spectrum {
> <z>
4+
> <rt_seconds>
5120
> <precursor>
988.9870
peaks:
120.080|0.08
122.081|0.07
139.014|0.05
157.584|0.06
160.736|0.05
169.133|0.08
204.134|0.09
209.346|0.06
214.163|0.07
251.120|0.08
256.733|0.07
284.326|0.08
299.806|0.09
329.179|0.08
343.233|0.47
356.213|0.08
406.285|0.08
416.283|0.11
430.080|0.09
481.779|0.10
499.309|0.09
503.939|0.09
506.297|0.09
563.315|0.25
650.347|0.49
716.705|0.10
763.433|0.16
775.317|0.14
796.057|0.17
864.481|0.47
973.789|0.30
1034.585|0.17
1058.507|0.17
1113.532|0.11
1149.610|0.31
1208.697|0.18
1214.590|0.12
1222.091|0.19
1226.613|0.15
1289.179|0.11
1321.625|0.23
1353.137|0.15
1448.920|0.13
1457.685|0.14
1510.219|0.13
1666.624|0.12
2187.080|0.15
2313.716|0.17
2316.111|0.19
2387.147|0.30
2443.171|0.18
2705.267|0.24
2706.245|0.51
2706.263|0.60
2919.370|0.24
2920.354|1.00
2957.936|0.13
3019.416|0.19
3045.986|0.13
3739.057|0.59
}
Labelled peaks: 343.233 [y3 +PVK], 506.297 [y4 +Y], 563.315 [y5 +G], 650.347 [y6 +S], 763.433 [y7 +L], 864.481 [y8 +T], 1034.585 [y10 +VA], 1149.610 [y11 +D], 775.317 [b7], 1457.685 [b13], 796.057 [b21(3+)], 2443.171 [b22 +G], 1222.091 [b22(2+)], 2705.267 [b24 +FD], 1353.137 [b24(2+)], 2919.370 [b26 +VD], 973.789 [b26(3+)], 251.120 [a2], 120.080 [imm(F)], 2706.263 [b24 iso1]
Proposed sequence: MFSTGNHPVEMLLPLHHLMEAGFDVDVATLSGYPVK
Confidence: 0.90
Theoretical neutral mass: 3951.9362 Da
Error: -4.4 ppm
Explained intensity: 43%
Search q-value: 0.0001
From protein: Protein/nucleic acid deglycase HchA (hchA, P64312)
Location: 72-107
Precursor neutral mass: 3951.919 Da

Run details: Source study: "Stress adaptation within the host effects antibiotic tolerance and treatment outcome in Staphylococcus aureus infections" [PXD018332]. Material from Staphylococcus aureus was analysed. The study asks how host-mediated stress (acidic pH, neutrophils, murine abscesses) and antibiotic treatment promote antibiotic-tolerant persisters in Staphylococcus aureus. Proteomics of insoluble protein fractions was used to link protein aggregation with dormancy and regrowth. Conditions of this sample: extract: insoluble protein fraction, trypsin digest. The digesting enzyme was trypsin. Data were collected on Q Exactive.